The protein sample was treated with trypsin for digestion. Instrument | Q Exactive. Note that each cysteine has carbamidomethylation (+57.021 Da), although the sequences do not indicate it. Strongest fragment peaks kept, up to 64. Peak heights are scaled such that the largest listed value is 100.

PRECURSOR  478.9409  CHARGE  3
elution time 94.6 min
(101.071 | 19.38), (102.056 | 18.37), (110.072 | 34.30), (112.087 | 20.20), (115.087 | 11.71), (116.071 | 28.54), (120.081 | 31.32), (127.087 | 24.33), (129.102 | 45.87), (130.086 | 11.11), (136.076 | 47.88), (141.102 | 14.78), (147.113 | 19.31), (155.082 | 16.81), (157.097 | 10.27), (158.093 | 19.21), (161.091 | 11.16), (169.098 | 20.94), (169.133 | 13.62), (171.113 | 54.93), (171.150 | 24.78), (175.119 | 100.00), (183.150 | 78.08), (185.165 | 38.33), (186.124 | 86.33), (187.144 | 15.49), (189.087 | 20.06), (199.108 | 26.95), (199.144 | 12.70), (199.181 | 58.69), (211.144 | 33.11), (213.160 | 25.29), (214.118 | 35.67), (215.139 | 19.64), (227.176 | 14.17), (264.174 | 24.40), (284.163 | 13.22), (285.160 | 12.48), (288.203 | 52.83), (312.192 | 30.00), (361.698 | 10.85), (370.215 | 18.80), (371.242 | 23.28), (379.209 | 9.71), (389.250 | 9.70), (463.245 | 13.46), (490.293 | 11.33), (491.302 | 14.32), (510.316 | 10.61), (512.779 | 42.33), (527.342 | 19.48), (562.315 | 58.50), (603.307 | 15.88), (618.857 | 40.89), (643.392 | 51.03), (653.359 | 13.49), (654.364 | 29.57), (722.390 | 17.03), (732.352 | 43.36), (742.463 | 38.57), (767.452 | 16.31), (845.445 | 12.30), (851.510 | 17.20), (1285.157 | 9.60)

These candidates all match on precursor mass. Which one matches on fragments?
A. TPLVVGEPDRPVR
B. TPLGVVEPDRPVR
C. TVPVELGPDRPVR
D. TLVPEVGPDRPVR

Choice A, TPLVVGEPDRPVR. Per candidate, the matched b and y ions number 12 for A, 10 for B, 6 for C and 8 for D.

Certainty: firm, 99%
Assigned peaks: 102.056 -> imm. E, 112.087 -> imm. R-NH3, 158.093 -> y1-NH3, 171.113 -> a2, 175.119 -> y1, 186.124 -> y3++, 199.108 -> b2, 264.174 -> y4++, 312.192 -> b3, 361.698 -> y6-NH3++, 370.215 -> y6++, 371.242 -> y3, 463.245 -> y8++, 510.316 -> y4-NH3, 512.779 -> y9++, 527.342 -> y4, 562.315 -> y10++, 618.857 -> y11++, 722.390 -> y6-NH3